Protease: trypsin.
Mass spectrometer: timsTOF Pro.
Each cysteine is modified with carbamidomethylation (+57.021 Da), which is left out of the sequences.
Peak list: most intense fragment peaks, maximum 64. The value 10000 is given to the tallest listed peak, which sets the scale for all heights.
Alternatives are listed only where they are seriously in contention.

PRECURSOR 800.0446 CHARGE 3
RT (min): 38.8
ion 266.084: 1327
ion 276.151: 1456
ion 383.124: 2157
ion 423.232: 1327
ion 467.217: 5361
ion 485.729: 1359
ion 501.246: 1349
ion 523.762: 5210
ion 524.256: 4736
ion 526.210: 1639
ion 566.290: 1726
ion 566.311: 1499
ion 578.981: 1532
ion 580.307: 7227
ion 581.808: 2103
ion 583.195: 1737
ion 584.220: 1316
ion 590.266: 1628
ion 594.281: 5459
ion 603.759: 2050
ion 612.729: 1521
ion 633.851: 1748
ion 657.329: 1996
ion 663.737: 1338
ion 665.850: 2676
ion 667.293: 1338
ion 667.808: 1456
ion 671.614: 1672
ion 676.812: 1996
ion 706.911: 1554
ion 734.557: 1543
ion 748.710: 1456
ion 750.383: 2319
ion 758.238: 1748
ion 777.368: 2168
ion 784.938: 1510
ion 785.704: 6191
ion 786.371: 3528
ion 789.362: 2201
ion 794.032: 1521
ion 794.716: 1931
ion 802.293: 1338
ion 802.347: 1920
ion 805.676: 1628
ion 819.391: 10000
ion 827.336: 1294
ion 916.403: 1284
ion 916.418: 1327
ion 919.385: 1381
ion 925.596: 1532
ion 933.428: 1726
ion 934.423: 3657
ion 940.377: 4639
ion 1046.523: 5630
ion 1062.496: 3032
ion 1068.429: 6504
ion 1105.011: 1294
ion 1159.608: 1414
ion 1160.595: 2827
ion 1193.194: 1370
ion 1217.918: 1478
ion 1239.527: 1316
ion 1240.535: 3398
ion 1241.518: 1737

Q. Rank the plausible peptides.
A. HLVDEPQNLIK(+43.01)QNCDQFEK
Est. probability: 90%
Close rivals: n/a

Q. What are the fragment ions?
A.
819.39	b7
580.31	b10 2+
1068.43	y8
1046.52	b9
594.28	b5
467.22	b8 2+
523.76	b9 2+
940.38	y7
665.85	b11 2+
657.33	b11-NH3 2+
676.81	y10 2+
566.29	a5
933.43	b8
526.21	y8-NH3 2+
794.03	parent-H2O 3+
276.15	y2
667.81	y10-H2O 2+
1159.61	b10
916.42	b8-NH3
1239.53	y9

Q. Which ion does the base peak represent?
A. The identity of the m/z 819.391 peak is b7: the first 7 residues (HLVDEPQ), charge 1+.

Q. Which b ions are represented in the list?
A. b5, b7, b8, b9, b10 and b11.